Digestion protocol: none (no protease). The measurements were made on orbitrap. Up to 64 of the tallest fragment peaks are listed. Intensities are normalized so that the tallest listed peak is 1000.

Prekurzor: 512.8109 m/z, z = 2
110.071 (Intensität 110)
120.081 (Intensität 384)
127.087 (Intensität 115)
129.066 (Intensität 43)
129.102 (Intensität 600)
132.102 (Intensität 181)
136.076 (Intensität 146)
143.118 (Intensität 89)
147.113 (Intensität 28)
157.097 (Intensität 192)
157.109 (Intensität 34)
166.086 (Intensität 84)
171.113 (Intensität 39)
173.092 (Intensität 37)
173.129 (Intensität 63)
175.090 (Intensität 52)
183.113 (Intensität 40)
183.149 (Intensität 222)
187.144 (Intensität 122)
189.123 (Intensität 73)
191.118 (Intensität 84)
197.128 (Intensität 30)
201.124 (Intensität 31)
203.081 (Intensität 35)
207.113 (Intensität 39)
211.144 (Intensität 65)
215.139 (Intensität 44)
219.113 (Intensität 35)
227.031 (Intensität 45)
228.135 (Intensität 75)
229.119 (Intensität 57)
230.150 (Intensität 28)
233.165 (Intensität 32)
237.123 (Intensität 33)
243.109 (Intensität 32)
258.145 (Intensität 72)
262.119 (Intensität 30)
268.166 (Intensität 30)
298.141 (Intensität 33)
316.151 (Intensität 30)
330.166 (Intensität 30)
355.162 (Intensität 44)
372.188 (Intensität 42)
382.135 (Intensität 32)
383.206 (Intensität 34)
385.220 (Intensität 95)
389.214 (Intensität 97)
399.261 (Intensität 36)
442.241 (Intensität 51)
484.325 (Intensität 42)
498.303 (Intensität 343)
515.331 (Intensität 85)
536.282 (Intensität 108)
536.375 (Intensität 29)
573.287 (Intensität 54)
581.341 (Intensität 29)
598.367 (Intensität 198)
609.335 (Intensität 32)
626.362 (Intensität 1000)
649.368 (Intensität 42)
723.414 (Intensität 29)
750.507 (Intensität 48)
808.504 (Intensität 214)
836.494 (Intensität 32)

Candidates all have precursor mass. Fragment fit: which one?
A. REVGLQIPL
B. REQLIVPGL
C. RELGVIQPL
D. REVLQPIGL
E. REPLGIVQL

D fits best. How many b and y ions match? 3 for A, 3 for B, 1 for C, 8 for D and 2 for E.

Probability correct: 99%
Fragment annotation: y1 = 132.10 | y2-H2O = 171.11 | y2 = 189.12 | int PIG = 268.17 | b3 = 385.22 | y4 = 399.26 | b4 = 498.30 | a5 = 598.37 | b5-NH3 = 609.34 | b5 = 626.36 | b6 = 723.41 | a7 = 808.50 | b7 = 836.49
Probably mixed in: GVAFIFNQK (2+), giving y1 = 147.11 | b2 = 157.10 | b3 = 228.14 | y3 = 389.21 | y4 = 536.28 | y5 = 649.37